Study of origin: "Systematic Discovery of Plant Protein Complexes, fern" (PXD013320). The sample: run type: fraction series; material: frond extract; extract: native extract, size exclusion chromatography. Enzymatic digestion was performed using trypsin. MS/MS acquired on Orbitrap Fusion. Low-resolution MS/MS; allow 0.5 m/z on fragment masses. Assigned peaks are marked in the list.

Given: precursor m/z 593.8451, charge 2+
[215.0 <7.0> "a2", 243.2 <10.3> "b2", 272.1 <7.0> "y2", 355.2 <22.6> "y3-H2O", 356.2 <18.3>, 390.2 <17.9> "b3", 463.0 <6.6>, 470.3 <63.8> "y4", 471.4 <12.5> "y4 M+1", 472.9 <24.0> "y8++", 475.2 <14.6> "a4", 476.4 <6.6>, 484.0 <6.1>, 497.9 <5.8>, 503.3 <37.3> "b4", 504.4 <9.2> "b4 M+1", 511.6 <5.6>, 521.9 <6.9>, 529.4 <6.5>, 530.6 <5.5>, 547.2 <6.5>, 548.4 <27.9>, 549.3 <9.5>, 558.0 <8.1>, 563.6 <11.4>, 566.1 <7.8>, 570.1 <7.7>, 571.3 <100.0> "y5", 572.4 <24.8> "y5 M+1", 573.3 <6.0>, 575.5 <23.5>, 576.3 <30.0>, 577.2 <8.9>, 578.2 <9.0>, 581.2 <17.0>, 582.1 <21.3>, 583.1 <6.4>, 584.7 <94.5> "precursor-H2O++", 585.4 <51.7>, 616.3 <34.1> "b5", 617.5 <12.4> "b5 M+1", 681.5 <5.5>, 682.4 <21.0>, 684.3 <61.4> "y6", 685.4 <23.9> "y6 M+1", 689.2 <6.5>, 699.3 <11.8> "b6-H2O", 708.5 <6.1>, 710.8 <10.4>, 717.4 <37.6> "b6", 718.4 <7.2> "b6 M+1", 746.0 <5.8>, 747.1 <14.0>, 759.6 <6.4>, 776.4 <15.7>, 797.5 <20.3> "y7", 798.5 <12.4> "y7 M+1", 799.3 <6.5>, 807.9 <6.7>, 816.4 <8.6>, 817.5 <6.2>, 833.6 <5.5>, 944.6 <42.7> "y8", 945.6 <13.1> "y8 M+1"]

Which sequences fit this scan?
- LEFILTPTPR (high, 99%)

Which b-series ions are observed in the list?
b2, b3, b4, b5 and b6.

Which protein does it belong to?
Flavodoxin-like domain-containing protein (KP509_36G044100, A0A8T2QC15), residues 236 to 245.